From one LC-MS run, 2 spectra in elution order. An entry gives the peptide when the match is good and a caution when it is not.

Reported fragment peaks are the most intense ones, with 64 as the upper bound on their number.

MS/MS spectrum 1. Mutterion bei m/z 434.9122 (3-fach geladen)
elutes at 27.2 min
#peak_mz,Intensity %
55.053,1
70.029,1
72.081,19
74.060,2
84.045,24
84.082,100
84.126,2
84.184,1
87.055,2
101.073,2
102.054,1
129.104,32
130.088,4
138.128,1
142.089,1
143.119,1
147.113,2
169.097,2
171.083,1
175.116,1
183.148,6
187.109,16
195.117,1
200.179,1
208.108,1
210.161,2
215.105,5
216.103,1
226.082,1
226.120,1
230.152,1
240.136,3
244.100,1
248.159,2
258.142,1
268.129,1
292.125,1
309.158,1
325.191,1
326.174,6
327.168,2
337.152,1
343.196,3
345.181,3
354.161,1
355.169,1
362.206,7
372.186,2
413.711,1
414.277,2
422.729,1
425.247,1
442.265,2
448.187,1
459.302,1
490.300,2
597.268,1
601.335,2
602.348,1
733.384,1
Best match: KVDVQNEKNTK, probability 95%
Explained intensity: 76%; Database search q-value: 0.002; Order not fixed by the main ion series: K1-D3, N6-E7
Peak identities: V immonium at 72.081, y(1)²⁺ at 74.060, E-H2O immonium at 84.045, K-NH3 immonium at 84.082, N immonium at 87.055, E immonium at 102.054, y(1)-H2O at 129.104, y(1)-NH3 at 130.088, y(1) at 147.113, a(2) at 200.179, b(2)-H2O at 210.161, y(2)-H2O at 230.152, y(2) at 248.159, b(3)-H2O at 325.191, b(3)-NH3 at 326.174, b(3) at 343.196, y(3)-NH3 at 345.181, y(3) at 362.206, int. NEK at 372.186, b(4)-NH3 at 425.247, b(4) at 442.265, y(4) at 490.300, y(5)-H2O at 601.335, y(6) at 733.384

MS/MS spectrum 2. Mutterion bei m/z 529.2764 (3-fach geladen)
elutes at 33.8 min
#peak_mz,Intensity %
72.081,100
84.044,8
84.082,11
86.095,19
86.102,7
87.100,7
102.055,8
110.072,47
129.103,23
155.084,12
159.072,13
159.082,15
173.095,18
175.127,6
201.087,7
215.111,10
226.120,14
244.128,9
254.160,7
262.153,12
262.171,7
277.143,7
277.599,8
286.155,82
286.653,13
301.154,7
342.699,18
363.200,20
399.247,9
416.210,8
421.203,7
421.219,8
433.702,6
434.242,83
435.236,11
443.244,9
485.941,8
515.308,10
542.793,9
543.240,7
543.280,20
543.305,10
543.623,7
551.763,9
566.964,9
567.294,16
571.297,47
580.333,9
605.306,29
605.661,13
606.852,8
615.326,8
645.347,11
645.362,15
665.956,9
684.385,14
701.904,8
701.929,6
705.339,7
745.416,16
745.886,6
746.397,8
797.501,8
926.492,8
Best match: EAMLGRSRFSEFR, probability 35%; something else, probability 65%
Peak identities: E-H2O immonium at 84.044, L/I immonium at 86.095, a(1) at 102.055, a(2) at 173.095, b(2) at 201.087, y(3)²⁺ at 226.120, y(6)²⁺ at 421.219, y(8)²⁺ at 542.793, y(9)²⁺ at 571.297

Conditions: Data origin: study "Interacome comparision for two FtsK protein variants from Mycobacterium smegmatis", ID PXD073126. Species sampled: Mycolicibacterium smegmatis MKD8. Sample conditions: material: cell lysate; genotype: N-terminally truncated FtsK-HaloTag (sFtsK-HT); time: exponential phase (OD600 about 0.8); extract: HaloTag affinity pull-down, on-bead tryptic digest. Peptides were generated by digestion with trypsin. For these measurements the instrument was Synapt XS.